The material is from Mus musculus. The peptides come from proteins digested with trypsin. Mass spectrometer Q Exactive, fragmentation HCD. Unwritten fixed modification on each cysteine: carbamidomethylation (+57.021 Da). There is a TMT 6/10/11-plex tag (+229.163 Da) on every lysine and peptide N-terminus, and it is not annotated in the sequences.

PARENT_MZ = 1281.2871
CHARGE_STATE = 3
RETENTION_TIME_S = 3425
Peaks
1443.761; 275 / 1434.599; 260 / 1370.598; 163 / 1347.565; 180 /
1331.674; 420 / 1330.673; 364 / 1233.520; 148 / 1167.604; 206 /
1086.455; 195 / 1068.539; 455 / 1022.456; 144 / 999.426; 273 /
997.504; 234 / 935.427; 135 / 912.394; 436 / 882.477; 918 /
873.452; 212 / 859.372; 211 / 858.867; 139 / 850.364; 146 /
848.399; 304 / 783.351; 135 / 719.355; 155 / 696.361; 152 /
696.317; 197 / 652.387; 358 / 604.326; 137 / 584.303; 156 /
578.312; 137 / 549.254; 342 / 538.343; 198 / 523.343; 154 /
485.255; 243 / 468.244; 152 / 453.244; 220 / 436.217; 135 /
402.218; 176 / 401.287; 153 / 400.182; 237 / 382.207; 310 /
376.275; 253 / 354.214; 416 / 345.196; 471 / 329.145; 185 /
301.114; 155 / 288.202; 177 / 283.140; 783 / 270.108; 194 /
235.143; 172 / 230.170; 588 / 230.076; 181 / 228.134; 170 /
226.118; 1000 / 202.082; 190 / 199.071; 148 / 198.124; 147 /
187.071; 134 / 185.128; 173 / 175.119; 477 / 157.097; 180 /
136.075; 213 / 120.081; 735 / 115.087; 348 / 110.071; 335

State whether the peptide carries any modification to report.
Yes, the peptide carries oxidation on M3.

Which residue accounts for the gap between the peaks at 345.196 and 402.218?
The spacing comes out at 57.022. That corresponds to glycine (G), residue mass 57.021.

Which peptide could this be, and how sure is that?
DGM(ox)FSESSFNSPQGVAIADNVIYVADTENHLIR
Posterior probability: 0.99
Other candidates: none

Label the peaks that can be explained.
H immonium 110.07 | F immonium 120.08 | Y immonium 136.08 | internal GV 157.10 | y1 175.12 | internal AI 185.13 | internal AD 187.07 | internal PQ-CO 198.12 | internal NS 202.08 | internal PQ 226.12 | internal GVA 228.13 | internal DN 230.08 | cleaved tag 230.17 | internal PQG 283.14 | y2 288.20 | internal ADN 301.11 | internal DNV 329.15 | b1 345.20 | y6-H2O^2 382.21 | internal ADNV 400.18 | y3 401.29 | b2 402.22 | internal PQGVA 453.24 | b3-CH4SO 485.26 | y4 538.34 | b3 549.25 | y10^2 584.30 | y5 652.39 | b4 696.32 | b5-CH4SO 719.36 | b5 783.35 | b6-CH4SO 848.40 | y7 882.48 | b6 912.39 | b7-CH4SO 935.43 | y8 997.50 | b7 999.43 | b8-CH4SO 1022.46 | y9 1068.54 | b8 1086.46 | y10 1167.60 | b9 1233.52 | y11 1330.67 | y11+i 1331.67 | b10 1347.57 | b11-CH4SO 1370.60 | b11 1434.60 | y12 1443.76

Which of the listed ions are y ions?
y1, y2, y3, y4, y5, y7, y8, y9, y10, y11 and y12.

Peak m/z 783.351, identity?
mz=783.351; ion=b5; description=the first 5 residues (DGMFS), charge 1+

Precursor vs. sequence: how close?
Calculated m/z: 1281.2895; error: -1.9 ppm.

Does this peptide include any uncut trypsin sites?
It has none.